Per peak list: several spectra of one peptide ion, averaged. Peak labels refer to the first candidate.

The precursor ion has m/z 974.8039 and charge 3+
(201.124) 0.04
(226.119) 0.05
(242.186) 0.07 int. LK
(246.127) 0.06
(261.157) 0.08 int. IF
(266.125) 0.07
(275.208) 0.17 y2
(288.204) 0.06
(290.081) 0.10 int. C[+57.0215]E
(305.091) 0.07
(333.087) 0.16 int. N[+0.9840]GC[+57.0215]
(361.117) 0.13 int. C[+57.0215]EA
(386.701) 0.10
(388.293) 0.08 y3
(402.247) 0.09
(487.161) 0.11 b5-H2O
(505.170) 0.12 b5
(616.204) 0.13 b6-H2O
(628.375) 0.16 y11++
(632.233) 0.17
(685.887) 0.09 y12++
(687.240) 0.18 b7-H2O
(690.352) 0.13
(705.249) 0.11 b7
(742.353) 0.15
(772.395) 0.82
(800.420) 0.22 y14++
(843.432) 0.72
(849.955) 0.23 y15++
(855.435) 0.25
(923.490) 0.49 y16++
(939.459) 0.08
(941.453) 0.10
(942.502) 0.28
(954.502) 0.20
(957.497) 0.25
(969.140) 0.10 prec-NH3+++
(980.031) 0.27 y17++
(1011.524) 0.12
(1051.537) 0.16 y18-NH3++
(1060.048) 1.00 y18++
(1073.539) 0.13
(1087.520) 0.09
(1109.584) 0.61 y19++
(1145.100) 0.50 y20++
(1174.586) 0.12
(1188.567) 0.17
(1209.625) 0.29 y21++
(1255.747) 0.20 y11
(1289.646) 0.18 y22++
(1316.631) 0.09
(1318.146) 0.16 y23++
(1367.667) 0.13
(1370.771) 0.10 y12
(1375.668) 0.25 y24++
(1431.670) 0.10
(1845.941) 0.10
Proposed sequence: TAN[+0.9840]GC[+57.0215]EAVC[+57.0215]IFVNDDGSRPVLEELKK
Posterior probability: 99%
Mods: deamidation on N3, carbamidomethylation on C5 and carbamidomethylation on C9
Matched intensity: 58%
From protein: D-lactate dehydrogenase (ldhA, P52643)
Position in protein: 41-66
Species: Escherichia coli
Order not fixed by the main ion series: T1-A2, N13-D14, G16-E23

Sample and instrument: The sample analysed here came from Escherichia coli. Fragmented by HCD.